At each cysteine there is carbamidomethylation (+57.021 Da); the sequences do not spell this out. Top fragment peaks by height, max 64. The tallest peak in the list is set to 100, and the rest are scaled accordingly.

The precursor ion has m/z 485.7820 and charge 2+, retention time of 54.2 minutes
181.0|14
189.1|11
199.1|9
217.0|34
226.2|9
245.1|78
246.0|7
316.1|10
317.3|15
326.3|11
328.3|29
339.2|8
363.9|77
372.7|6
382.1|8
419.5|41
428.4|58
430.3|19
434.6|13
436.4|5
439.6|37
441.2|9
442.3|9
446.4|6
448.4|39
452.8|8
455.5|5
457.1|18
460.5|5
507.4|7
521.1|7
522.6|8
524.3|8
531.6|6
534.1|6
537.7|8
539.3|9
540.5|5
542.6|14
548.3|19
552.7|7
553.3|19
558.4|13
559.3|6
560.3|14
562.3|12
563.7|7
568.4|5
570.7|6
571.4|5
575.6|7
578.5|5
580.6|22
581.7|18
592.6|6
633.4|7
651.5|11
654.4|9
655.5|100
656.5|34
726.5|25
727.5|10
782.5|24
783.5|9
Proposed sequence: DEAPKLKLG (firm)
Mods: none
Elemental formula: C43H75N11O14
Explained intensity: 57%
Cleavages seen: 8 of 8
Observed mass: 969.549 Da
What each peak is: y2 +LG = 189.1 | y3 +K = 317.3 | y4 +L = 430.3 | y5 +K = 558.4 | y6 +P = 655.5 | y6(2+) = 328.3 | y7 +A = 726.5 | y7(2+) = 363.9 | y8(2+) +E = 428.4 | b2 +DE = 245.1 | b3 +A = 316.1 | b6 +PKL = 654.4 | b7 +K = 782.5 | b8(2+) +L = 448.4 | b5-17 = 524.3 | a2 = 217.0 | y5 iso1 = 559.3 | y6 iso1 = 656.5 | y7 iso1 = 727.5 | b7 iso1 = 783.5

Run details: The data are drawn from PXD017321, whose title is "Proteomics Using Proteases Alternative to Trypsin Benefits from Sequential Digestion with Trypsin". The sample was taken from Schizosaccharomyces pombe OY26. Sample conditions: strain: oy26; material: whole cell lysate; extract: in-gel digest with AspN. Proteins were subjected to digestion with Asp-N. Recorded with CID fragmentation (instrument: LTQ Orbitrap Elite). Fragments were measured at unit resolution, so match them within 0.5 m/z.